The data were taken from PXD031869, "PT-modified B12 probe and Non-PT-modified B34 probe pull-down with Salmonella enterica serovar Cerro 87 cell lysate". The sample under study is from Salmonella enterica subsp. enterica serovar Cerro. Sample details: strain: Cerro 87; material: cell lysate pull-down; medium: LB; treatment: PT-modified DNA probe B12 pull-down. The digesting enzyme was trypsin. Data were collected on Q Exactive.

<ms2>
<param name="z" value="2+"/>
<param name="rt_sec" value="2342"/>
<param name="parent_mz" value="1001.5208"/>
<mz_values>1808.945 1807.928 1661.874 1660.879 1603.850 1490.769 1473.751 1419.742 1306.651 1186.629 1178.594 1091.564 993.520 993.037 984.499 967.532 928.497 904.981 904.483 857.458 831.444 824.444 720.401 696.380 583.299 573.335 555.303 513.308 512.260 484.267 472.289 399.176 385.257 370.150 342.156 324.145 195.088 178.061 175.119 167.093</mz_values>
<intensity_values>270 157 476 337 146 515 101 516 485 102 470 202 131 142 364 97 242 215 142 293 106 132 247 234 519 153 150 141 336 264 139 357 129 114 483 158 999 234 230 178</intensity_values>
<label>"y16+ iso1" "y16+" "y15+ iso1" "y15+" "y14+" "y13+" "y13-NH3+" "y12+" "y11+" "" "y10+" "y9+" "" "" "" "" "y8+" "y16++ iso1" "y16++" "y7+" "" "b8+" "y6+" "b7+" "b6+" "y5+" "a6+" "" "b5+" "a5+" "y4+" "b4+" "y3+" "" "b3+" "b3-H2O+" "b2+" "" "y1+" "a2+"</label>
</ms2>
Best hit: GHFGLALQSYAHFTSPIR
Reliability: 0.99
Not ruled out: none
Modified residues: none
Formula: C93H136N26O24
Explained intensity: 87%
Cleavages seen: 15 of 17
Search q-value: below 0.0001
Neutral mass: 2001.027 Da